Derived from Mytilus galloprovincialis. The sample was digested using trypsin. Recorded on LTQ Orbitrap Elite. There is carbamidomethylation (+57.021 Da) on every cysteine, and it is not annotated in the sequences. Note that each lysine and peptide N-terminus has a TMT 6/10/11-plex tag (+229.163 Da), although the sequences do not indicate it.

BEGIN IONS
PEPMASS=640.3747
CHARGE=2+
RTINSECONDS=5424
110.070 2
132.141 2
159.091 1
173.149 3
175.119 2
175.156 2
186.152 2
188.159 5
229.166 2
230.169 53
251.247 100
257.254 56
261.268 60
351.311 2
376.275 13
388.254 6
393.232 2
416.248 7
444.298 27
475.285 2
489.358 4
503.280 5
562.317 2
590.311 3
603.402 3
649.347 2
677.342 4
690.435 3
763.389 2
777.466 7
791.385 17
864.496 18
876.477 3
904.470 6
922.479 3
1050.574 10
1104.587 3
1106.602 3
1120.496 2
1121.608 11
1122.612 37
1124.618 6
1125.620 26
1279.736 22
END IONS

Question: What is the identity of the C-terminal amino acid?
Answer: Lysine, K.

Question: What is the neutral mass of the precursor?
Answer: That works out to 1278.735 Da: (m/z − 1.00728) × 2.

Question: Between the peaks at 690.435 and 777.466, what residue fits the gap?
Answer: Observed 87.031, residue mass 87.032, matched to serine (S).

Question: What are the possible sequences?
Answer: WSSSNIK
Estimated confidence: very strong, 99%

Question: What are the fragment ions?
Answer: [(159.091, "Imm-W"), (230.169, "intact tag"), (376.275, "y1"), (388.254, "a1"), (416.248, "b1"), (475.285, "a2"), (489.358, "y2"), (503.280, "b2"), (562.317, "a3"), (590.311, "b3"), (603.402, "y3"), (649.347, "a4"), (677.342, "b4"), (690.435, "y4"), (763.389, "a5"), (777.466, "y5"), (791.385, "b5"), (864.496, "y6"), (876.477, "a6"), (904.470, "b6"), (1279.736, "precursor")]

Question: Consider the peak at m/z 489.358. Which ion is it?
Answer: You are looking at y2 at m/z 489.358, which corresponds to the last 2 residues (IK), charge 1+.

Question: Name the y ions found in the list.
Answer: y1, y2, y3, y4, y5 and y6.

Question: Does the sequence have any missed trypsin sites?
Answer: There are none.